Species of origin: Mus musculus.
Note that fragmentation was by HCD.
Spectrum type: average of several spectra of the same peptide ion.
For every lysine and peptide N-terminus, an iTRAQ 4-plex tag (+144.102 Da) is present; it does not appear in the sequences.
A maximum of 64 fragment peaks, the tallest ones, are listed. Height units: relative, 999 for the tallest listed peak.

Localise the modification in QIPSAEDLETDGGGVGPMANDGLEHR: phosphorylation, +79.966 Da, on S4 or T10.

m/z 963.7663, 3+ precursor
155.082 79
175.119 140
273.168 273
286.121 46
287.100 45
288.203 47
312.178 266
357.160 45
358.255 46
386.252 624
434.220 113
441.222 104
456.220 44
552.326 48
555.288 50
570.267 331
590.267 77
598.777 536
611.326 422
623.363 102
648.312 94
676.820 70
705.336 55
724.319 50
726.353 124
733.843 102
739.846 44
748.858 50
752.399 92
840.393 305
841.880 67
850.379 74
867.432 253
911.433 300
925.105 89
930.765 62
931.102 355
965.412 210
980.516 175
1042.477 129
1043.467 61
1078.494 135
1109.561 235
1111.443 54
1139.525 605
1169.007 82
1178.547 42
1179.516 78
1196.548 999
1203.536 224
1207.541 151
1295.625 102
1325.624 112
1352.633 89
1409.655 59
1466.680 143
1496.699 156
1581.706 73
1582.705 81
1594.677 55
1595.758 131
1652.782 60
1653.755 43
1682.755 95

The modification is placed on S4, which gives QIPS[Phospho]AEDLETDGGGVGPMANDGLEHR. Checked against b7 at 965.412, b8 at 1078.494 and b9 at 1207.541: S4 fits, no fit for T10.

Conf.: 99%
Fragment ions:
| m/z | ion |
|---|---|
| 155.082 | int. GP |
| 175.119 | y1 |
| 273.168 | b1 |
| 286.121 | int. GPM |
| 287.100 | int. NDG |
| 312.178 | y2 |
| 357.160 | int. GPMA |
| 358.255 | a2 |
| 386.252 | b2 |
| 441.222 | y3 |
| 456.220 | y8^2+ |
| 552.326 | b4-H3PO4 |
| 570.267 | y10^2+ |
| 590.267 | y11-NH3^2+ |
| 598.777 | y11^2+ |
| 611.326 | y5 |
| 623.363 | b5-H3PO4 |
| 648.312 | y12^2+ |
| 676.820 | y13^2+ |
| 705.336 | y14^2+ |
| 726.353 | y6 |
| 733.843 | y15^2+ |
| 752.399 | b6-H3PO4 |
| 840.393 | y7 |
| 841.880 | y17^2+ |
| 850.379 | b6 |
| 867.432 | b7-H3PO4 |
| 911.433 | y8 |
| 931.102 | precursor-H3PO4^3+ |
| 965.412 | b7 |
| 980.516 | b8-H3PO4 |
| 1042.477 | y9 |
| 1043.467 | y9 isotope |
| 1078.494 | b8 |
| 1109.561 | b9-H3PO4 |
| 1139.525 | y10 |
| 1178.547 | y11-H2O |
| 1179.516 | y11-NH3 |
| 1196.548 | y11 |
| 1203.536 | y24-H3PO4^2+ |
| 1207.541 | b9 |
| 1295.625 | y12 |
| 1325.624 | b11-H3PO4 |
| 1352.633 | y13 |
| 1409.655 | y14 |
| 1466.680 | y15 |
| 1496.699 | b14-H3PO4 |
| 1581.706 | y16 |
| 1582.705 | y16 isotope |
| 1594.677 | b14 |
| 1595.758 | b15-H3PO4 |
| 1652.782 | b16-H3PO4 |
| 1682.755 | y17 |